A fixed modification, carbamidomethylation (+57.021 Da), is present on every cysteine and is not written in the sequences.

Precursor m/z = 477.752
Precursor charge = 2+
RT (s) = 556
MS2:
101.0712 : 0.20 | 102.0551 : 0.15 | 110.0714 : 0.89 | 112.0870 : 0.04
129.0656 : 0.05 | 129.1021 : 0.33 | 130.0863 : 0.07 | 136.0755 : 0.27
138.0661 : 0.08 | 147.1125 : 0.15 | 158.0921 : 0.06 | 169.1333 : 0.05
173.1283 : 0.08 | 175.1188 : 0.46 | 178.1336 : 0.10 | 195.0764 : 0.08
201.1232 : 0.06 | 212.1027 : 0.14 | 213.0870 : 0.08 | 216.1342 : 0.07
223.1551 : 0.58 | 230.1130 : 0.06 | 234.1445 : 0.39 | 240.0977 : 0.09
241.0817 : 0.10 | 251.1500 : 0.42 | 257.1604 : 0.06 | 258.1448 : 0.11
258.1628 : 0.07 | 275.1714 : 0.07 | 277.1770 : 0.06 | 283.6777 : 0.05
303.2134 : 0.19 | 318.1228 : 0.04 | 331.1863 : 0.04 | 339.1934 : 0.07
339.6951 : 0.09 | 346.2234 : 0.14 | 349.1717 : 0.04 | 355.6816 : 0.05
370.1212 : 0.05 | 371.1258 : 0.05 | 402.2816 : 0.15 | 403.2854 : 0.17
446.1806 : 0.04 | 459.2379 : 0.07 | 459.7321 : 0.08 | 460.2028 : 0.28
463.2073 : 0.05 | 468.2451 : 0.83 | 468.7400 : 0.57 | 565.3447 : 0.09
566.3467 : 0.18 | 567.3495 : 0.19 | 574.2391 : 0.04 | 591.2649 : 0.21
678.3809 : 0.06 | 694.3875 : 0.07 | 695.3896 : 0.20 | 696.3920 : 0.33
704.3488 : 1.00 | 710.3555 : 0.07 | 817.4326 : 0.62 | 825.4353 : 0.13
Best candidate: HLLQQCR
Confidence: 0.99
Mods: only the fixed ones; Elemental formula: C39H67N15O11S; Explained intensity: 46%; Bond coverage: 5 of 6; Species: Homo sapiens; Order taken from the database: Q5-C6
Annotation:
Imm-Q	101.0712
Imm-H	110.0714
Imm-R-17	112.0870
y1-17	158.0921
y1	175.1188
a2	223.1551
b2	251.1500
y2-17	318.1228
b3-18	346.2234
y3-17	446.1806
y3	463.2073
parent-18(2+)	468.7400
y4-17	574.2391
y4	591.2649
y5	704.3488
y6	817.4326

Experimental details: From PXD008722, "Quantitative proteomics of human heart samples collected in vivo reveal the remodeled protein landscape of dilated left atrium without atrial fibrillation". The analysed material came from Homo sapiens. Experimental condition: material: right atrium biopsy; clinical group: mitral valve regurgitation; fraction: 9. Digestion was done with trypsin. Instrument: Q Exactive (fragmentation by HCD).